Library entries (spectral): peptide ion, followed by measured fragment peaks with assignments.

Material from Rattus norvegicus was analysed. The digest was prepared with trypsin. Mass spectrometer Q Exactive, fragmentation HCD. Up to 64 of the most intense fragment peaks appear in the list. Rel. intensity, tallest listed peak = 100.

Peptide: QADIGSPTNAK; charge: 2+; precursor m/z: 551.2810
147.11 ... 17 <y1>;
148.21 ... 3;
154.10 ... 9;
155.08 ... 16;
158.96 ... 3;
171.15 ... 3;
172.11 ... 8 <a2>;
175.12 ... 22;
182.09 ... 6 <b2-H2O>;
183.08 ... 10 <b2-NH3>;
187.07 ... 4 <int AD>;
200.10 ... 4 <b2>;
201.12 ... 17 <y2-NH3>;
218.15 ... 6 <y2>;
219.38 ... 3;
254.71 ... 4;
258.14 ... 5 <int IGS>;
286.14 ... 18 <int DIG>;
295.14 ... 6 <int PTN-H2O>;
297.12 ... 26 <b3-H2O>;
298.10 ... 10 <b3-NH3>;
301.19 ... 7;
306.93 ... 8;
313.15 ... 5 <int PTN>;
315.13 ... 23 <b3>;
315.16 ... 5 <y3-NH3>;
324.94 ... 9;
332.19 ... 8 <y3>;
352.68 ... 4;
354.01 ... 4;
383.19 ... 21;
384.19 ... 13 <int PTNA>;
394.14 ... 5;
400.20 ... 5;
407.65 ... 9;
418.20 ... 8;
450.20 ... 5;
472.73 ... 5;
487.72 ... 6;
494.25 ... 6;
495.23 ... 5;
496.23 ... 7;
499.74 ... 5;
519.76 ... 5;
520.24 ... 6;
528.23 ... 6;
530.29 ... 49 <y5>;
534.29 ... 6;
542.28 ... 36;
554.25 ... 10 <b6-H2O>;
555.25 ... 5;
617.32 ... 20 <y6>;
647.28 ... 7;
674.34 ... 100 <y7>;
718.30 ... 48;
787.42 ... 10 <y8>;
817.38 ... 33;
866.40 ... 8 <b9-H2O>;
902.46 ... 30 <y9>;
920.38 ... 5;
973.47 ... 6
Confidence in the match: firm

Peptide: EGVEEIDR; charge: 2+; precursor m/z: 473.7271
158.09 ... 5 <y1-NH3>;
169.06 ... 25 <b2-H2O>;
170.82 ... 4;
175.12 ... 85 <y1>;
178.58 ... 3;
187.07 ... 26 <b2>;
201.12 ... 9 <int VE-CO>;
229.12 ... 19 <int VE>;
240.13 ... 48;
241.08 ... 8 <int EE-H2O>;
252.11 ... 4;
254.13 ... 6;
259.09 ... 8 <int EE>;
268.13 ... 9 <b3-H2O>;
272.13 ... 19 <y2-H2O>;
290.14 ... 43 <y2>;
323.55 ... 4;
329.14 ... 11;
329.63 ... 5;
340.23 ... 4;
350.15 ... 11;
350.65 ... 32;
358.16 ... 8 <int VEE>;
359.65 ... 8;
360.91 ... 20;
371.29 ... 5;
378.92 ... 22;
386.18 ... 8;
395.16 ... 6;
398.19 ... 11;
403.23 ... 75 <y3>;
422.19 ... 8;
435.17 ... 6;
436.72 ... 5;
443.19 ... 64;
451.71 ... 19;
464.20 ... 12;
464.70 ... 27;
514.26 ... 12 <y4-H2O>;
532.27 ... 79 <y4>;
542.22 ... 9;
560.24 ... 19;
625.29 ... 9;
643.30 ... 55 <y5-H2O>;
656.27 ... 6;
661.31 ... 100 <y5>;
663.31 ... 6;
674.29 ... 7;
760.38 ... 10 <y6>;
817.39 ... 8 <y7>;
907.46 ... 10
Confidence in the match: firm

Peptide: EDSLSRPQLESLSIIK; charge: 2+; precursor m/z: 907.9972
147.11 ... 100 <y1>;
173.13 ... 15 <int SL-CO>;
175.12 ... 16;
197.13 ... 12;
201.12 ... 15 <int SL>;
234.12 ... 10;
234.15 ... 37;
242.19 ... 12 <y2-H2O>;
260.20 ... 96 <y2>;
265.12 ... 12;
270.15 ... 16;
279.13 ... 81;
286.10 ... 14;
318.15 ... 12;
333.21 ... 77;
373.28 ... 11 <y3>;
389.15 ... 32;
407.16 ... 16;
432.28 ... 91;
460.32 ... 28 <y4>;
477.24 ... 17;
548.20 ... 10;
576.31 ... 13;
578.29 ... 32 <b10²⁺>;
612.80 ... 12 <b11-H2O²⁺>;
613.30 ... 16 <b11-H2O²⁺ iso1>;
621.80 ... 12 <b11²⁺>;
660.43 ... 14 <y6>;
669.34 ... 11 <b12-H2O²⁺>;
669.85 ... 16 <b12-H2O²⁺ iso1>;
688.33 ... 39 <b6>;
700.38 ... 10;
705.35 ... 12;
712.86 ... 51 <b13-H2O²⁺>;
713.35 ... 55 <b13-NH3²⁺>;
721.87 ... 16 <b13²⁺>;
722.36 ... 29;
778.86 ... 31;
785.96 ... 79 <y14²⁺>;
802.43 ... 12;
803.42 ... 11;
843.47 ... 10 <y15²⁺>;
898.99 ... 15 <parent-H2O²⁺>;
899.50 ... 78 <parent-NH3²⁺>;
939.49 ... 32;
1011.49 ... 12;
1026.53 ... 12 <b9>;
1068.57 ... 11;
1127.67 ... 17 <y10>;
1155.57 ... 45 <b10>;
1217.54 ... 12;
1242.61 ... 34 <b11>;
1327.67 ... 30;
1328.70 ... 13;
1355.70 ... 12 <b12>;
1415.72 ... 13;
1424.72 ... 46 <b13-H2O>;
1425.70 ... 63 <b13-NH3>;
1442.70 ... 69 <b13>;
1443.73 ... 50;
1527.81 ... 58 <a14>;
1555.80 ... 88 <b14>;
1641.90 ... 17;
1668.91 ... 49 <y15-NH3>
Confidence in the match: firm

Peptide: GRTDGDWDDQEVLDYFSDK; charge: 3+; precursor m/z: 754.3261
147.11 ... 11 <y1>;
159.09 ... 82 <immonium W>;
186.09 ... 14;
187.14 ... 7;
197.10 ... 7 <b2-NH3>;
201.12 ... 9 <int EV-CO>;
229.12 ... 10 <int EV>;
231.06 ... 10 <int DD>;
241.08 ... 10;
244.09 ... 12 <int DQ>;
257.12 ... 7;
258.11 ... 13 <int QE>;
262.14 ... 15 <y2>;
279.10 ... 11 <int DY>;
283.14 ... 12 <int YF-CO>;
297.12 ... 8;
302.11 ... 8 <int DW>;
311.14 ... 7 <int YF>;
315.13 ... 10;
328.19 ... 9 <int VLD>;
349.17 ... 49 <y3>;
356.11 ... 8;
373.14 ... 7 <int DQE>;
375.10 ... 19;
380.67 ... 13;
392.18 ... 9 <int LDY>;
417.14 ... 7 <int DWD>;
430.21 ... 20 <b4>;
452.18 ... 9 <b8²⁺>;
466.18 ... 7;
494.17 ... 8;
496.24 ... 40 <y4>;
509.70 ... 15 <b9²⁺>;
518.22 ... 8;
595.19 ... 7;
602.25 ... 89 <b6>;
613.33 ... 42;
629.24 ... 7 <b11-H2O²⁺>;
629.73 ... 14 <b11-NH3²⁺>;
638.24 ... 16 <b11²⁺>;
659.30 ... 51 <y5>;
706.28 ... 8;
741.42 ... 13;
774.33 ... 78 <y6>;
788.33 ... 36 <b7>;
819.37 ... 9;
829.28 ... 10;
854.51 ... 13;
887.41 ... 100 <y7>;
903.36 ... 67 <b8>;
948.40 ... 33;
967.59 ... 10;
986.48 ... 55 <y8>;
992.35 ... 21;
1018.39 ... 54 <b9>;
1115.53 ... 27 <y9>;
1130.66 ... 8;
1134.49 ... 16;
1146.45 ... 21 <b10>;
1147.43 ... 13;
1247.50 ... 10 <a11>;
1275.49 ... 39 <b11>;
1297.55 ... 9;
1374.56 ... 8 <b12>
Confidence in the match: firm

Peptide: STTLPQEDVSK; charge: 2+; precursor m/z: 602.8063
143.08 ... 3;
147.11 ... 3 <y1>;
161.09 ... 5 <a2>;
167.08 ... 2;
169.13 ... 2;
171.08 ... 9 <b2-H2O>;
175.12 ... 10;
185.09 ... 2;
187.14 ... 10;
189.09 ... 6 <b2>;
197.13 ... 3;
201.12 ... 2;
226.12 ... 12 <int PQ>;
228.10 ... 2;
233.16 ... 2;
234.14 ... 5 <y2>;
254.11 ... 31;
261.16 ... 5;
272.12 ... 48 <b3-H2O>;
272.17 ... 2;
282.14 ... 2;
290.13 ... 9 <b3>;
333.21 ... 2 <y3>;
339.20 ... 2 <int LPQ>;
341.22 ... 6;
342.22 ... 6;
343.21 ... 1;
355.16 ... 7 <int PQE>;
357.21 ... 3;
373.13 ... 2 <int QED>;
385.21 ... 6 <b4-H2O>;
393.19 ... 1 <y7-NH3²⁺>;
401.70 ... 16 <y7²⁺>;
437.21 ... 3;
448.24 ... 7 <y4>;
458.24 ... 2 <y8²⁺>;
470.19 ... 21 <int PQED>;
470.25 ... 2;
472.73 ... 2;
541.26 ... 6;
553.23 ... 1;
569.26 ... 11 <int PQEDV>;
577.28 ... 7 <y5>;
584.31 ... 2;
585.31 ... 1;
593.29 ... 6;
656.29 ... 3 <int PQEDVS>;
674.29 ... 2;
687.32 ... 2 <y6-H2O>;
702.38 ... 1;
705.34 ... 3 <y6>;
763.38 ... 1;
767.35 ... 2;
776.36 ... 2;
784.38 ... 5 <y7-H2O>;
785.37 ... 2 <y7-NH3>;
802.39 ... 100 <y7>;
873.41 ... 8;
892.74 ... 2;
915.48 ... 11 <y8>;
944.45 ... 2;
989.53 ... 3;
1016.53 ... 6 <y9>;
1051.77 ... 2
Confidence in the match: firm